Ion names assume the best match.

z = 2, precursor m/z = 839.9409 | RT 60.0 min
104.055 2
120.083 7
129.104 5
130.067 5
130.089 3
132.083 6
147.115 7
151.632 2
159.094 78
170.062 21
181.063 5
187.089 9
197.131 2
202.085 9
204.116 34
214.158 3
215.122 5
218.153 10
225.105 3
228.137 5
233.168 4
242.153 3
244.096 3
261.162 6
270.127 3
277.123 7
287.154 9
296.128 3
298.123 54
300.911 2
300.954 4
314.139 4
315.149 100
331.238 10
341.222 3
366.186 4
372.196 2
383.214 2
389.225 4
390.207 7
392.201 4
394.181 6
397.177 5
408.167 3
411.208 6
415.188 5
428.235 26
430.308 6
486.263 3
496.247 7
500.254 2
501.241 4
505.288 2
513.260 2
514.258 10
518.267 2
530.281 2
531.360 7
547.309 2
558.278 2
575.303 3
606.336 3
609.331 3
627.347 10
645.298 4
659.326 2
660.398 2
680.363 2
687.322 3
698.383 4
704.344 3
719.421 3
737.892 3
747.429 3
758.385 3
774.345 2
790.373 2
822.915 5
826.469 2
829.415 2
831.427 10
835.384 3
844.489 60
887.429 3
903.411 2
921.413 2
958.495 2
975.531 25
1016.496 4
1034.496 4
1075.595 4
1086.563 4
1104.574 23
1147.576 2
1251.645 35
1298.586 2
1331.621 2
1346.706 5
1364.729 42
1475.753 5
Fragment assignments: imm. M (104.055) | imm. F (120.083) | y1-18 (129.104) | y1-17 (130.089) | y1 (147.115) | imm. W (159.094) | internal QL-28 (214.158) | y2 (218.153) | internal LF-28 (233.168) | internal QL (242.153) | internal LF (261.162) | internal FE (277.123) | a2 (287.154) | internal PSE-18 (296.128) | b2-17 (298.123) | internal PSE (314.139) | b2 (315.149) | y3 (331.238) | internal LFE-18 (372.196) | internal QLF (389.225) | internal LFE (390.207) | internal FEM (408.167) | b3-17 (411.208) | internal PSET (415.188) | b3 (428.235) | y4 (430.308) | internal PSETV (514.258) | internal QLFE (518.267) | y5 (531.360) | a4 (547.309) | b4-17 (558.278) | b4 (575.303) | internal PSETVI (627.347) | y6 (660.398) | b5-17 (687.322) | b5 (704.344) | y13-18^2 (737.892) | y7 (747.429) | parent-17^2 (831.427) | b6 (835.384) | y8 (844.489) | y9-17 (958.495) | y9 (975.531) | y10-18 (1086.563) | y10 (1104.574) | y11 (1251.645) | b11-17 (1331.621) | y12 (1364.729) | y13-17 (1475.753)
First choice: WQLFEMPSETVIAK
Probability: 99%
Mods: none | Molecular formula: C78H119N17O22S | Monoisotopic mass: 1677.8436 Da | Precursor mass error: +14.1 ppm | Cleavages seen: 12 of 13 | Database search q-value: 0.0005 | Protein: Acetate kinase (ackA, A0A2R8A1N6) | Position in protein: 16-29 | Species: Carnobacterium divergens | Measured neutral mass: 1677.867 Da | Residues the ladder does not order: W1-Q2

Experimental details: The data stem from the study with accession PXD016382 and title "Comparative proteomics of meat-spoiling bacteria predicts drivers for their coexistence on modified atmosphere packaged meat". Sample details: material: bacterial cells; medium: meat simulation medium; time: exponential growth phase. The digest was prepared with trypsin. Spectra were recorded on Q Exactive HF-X using HCD fragmentation.